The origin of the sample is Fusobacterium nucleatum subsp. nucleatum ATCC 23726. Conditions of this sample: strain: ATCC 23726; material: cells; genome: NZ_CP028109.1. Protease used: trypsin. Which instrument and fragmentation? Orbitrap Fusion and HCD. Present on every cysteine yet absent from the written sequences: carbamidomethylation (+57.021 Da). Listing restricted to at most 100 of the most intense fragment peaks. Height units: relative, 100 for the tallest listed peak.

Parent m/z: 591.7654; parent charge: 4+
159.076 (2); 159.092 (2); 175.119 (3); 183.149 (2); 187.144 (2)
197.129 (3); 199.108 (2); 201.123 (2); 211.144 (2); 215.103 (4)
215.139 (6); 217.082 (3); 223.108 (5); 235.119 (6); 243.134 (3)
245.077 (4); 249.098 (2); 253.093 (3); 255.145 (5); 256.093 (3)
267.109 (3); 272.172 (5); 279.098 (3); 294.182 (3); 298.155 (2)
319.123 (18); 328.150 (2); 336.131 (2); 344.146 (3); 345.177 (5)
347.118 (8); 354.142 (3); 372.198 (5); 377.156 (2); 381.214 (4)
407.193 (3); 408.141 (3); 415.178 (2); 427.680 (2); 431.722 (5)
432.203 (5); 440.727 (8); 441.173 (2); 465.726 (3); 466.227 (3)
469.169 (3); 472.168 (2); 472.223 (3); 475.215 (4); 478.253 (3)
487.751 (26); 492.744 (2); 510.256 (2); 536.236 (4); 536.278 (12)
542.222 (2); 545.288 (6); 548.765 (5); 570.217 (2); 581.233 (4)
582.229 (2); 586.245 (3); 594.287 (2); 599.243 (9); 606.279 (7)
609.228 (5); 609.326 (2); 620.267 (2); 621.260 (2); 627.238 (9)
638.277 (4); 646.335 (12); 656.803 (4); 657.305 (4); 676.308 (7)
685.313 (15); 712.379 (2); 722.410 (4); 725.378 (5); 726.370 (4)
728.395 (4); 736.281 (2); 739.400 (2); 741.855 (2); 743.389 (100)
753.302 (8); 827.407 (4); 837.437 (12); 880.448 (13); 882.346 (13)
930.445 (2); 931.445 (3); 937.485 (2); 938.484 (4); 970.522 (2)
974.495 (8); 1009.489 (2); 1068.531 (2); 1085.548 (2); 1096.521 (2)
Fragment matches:
175.119	y_1 +R
272.172	y_2 +P
432.203	y_3 +C
545.288	y_4 +L
646.335	y_5 +T
743.389	y_6 +P
372.198	y_6^2
880.448	y_7 +H
440.727	y_7^2
1009.489	y_8 +E
1096.521	y_9 +S
548.765	y_9^2
606.279	y_10^2 +D
656.803	y_11^2 +T
685.313	y_12^2 +G
741.855	y_13^2 +L
347.118	b_2 +CW
475.215	b_3 +K
638.277	b_4 +Y
753.302	b_5 +D
377.156	b_5^2
882.346	b_6 +E
255.145	y_2-NH3
415.178	y_3-NH3
725.378	y_6-H2O
431.722	y_7-H2O^2
676.308	y_12-H2O^2
620.267	b_4-H2O
736.281	b_5-NH3
319.123	a_2
159.076	GT internal
187.144	TL-CO internal
197.129	TL-H2O internal
199.108	PT internal
215.139	TL internal
217.082	TD internal
235.119	HP internal
243.134	EL internal
245.077	DE internal
249.098	EH-H2O internal
267.109	EH internal
279.098	YD internal
336.131	SEH-H2O internal
354.142	SEH internal
407.193	KYD internal
408.141	YDE internal
469.169	DSEH internal
472.223	PTLC internal
536.236	KYDE internal
159.092	immonium W
657.305	y_11^2 isotope
Sequences that fit:
1) CWKYDELGTDSEHPTLCPR (confidence 99%)
Calculated monoisotopic mass: 2363.0311 Da; Intensity explained: 64%; Backbone bonds with an ion: 17 of 18; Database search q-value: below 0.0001; Species: Fusobacterium nucleatum; Observed mass: 2363.032 Da